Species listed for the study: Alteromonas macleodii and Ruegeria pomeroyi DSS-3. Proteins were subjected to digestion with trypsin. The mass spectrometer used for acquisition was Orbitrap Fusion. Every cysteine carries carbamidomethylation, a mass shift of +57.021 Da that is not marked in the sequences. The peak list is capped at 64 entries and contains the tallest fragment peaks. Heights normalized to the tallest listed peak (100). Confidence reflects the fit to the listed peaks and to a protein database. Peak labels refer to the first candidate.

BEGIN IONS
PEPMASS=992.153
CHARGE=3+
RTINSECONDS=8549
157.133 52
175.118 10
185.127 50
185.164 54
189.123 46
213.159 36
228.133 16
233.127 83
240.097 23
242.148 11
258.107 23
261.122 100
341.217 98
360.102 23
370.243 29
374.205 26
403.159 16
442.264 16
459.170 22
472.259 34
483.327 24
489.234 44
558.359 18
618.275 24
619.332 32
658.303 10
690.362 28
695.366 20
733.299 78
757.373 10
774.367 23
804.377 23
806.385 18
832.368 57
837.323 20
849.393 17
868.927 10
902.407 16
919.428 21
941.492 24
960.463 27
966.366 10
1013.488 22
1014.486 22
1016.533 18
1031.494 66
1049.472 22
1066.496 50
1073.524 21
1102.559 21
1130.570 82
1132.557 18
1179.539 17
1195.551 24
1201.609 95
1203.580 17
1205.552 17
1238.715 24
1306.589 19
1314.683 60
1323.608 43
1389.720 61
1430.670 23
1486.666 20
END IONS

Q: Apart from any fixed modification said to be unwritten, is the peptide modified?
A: No, nothing to report.

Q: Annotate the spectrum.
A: b3 341.217, PYIDED internal 733.299, y13 1389.720, a2 185.164, b9 1066.496, y2 189.123, PYID internal 489.234, b11 1323.608, b2 213.159, b4 472.259, b5 619.332, KAVA internal 370.243, b6 690.362, PYI internal 374.205, b10 1195.551, PYIDE internal 618.275, DED internal 360.102, b9-NH3 1049.472, DEDV internal 459.170, b8 919.428, b12 1486.666, y13++ 695.366, b11-NH3 1306.589, y6 558.359, y10 1016.533, b8-NH3 902.407, y3-H2O 242.148

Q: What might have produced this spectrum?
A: LVQMFADNFEQYVPYIDEDVKAVAIG (0.99)

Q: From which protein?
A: Phosphoenolpyruvate carboxykinase (ATP) (pckA, Q5LVJ2, Ruegeria pomeroyi), residues 507 to 532.

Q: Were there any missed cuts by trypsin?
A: Total missed: 1 (after K21).

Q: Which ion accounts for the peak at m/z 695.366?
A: The peak at m/z 695.366 is y13++: the last 13 residues (PYIDEDVKAVAIG), charge 2+.